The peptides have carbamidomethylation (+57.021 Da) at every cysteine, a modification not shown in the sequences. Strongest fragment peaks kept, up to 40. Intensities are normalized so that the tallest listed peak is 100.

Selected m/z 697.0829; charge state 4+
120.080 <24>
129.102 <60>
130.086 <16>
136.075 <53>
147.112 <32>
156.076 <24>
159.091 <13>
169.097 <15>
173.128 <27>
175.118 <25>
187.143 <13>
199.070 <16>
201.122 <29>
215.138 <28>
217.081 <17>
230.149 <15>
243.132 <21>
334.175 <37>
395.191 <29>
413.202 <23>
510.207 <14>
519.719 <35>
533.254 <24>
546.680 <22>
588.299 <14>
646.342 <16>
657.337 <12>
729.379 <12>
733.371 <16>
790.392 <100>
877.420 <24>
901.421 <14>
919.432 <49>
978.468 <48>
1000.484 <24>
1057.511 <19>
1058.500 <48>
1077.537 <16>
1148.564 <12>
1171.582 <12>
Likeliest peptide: ESITVGWHEPVSNGGSAVTGYHLEMK
ID confidence: fairly confident, 90%
PTMs: none; Monoisotopic mass: 2784.3177 Da; Mass error: -5.5 ppm; Share of listed intensity explained: 34%; Backbone bonds with an ion: 7 of 25; Organism: Mus musculus; Neutral mass: 2784.302 Da; Order taken from the database: E1-S2, I3-S16, G20-Y21, H22-M25
Annotated peaks:
| m/z | ion |
|---|---|
| 129.102 | y(1)-H2O+ |
| 136.075 | imm(Y) |
| 978.468 | y(8)+ |
| 147.112 | y(1)+ |
| 877.420 | y(7)+ |
| 413.202 | b(4)-H2O+ |
| 217.081 | b(2)+ |
| 199.070 | b(2)-H2O+ |
| 130.086 | y(1)-NH3+ |
| 1077.537 | y(9)+ |
| 510.207 | int. GWHE |
| 159.091 | imm(W) |
| 1148.564 | y(10)+ |
| 657.337 | y(5)+ |

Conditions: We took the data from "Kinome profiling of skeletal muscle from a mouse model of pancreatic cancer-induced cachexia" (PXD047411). The sample derives from Mus musculus. Recorded for this sample: strain: C57BL/6J; material: quadriceps muscle; extract: multiplexed kinase inhibitor bead enrichment. The proteins were cleaved with trypsin. The mass spectrometer used was Q Exactive HF, with HCD as the fragmentation method.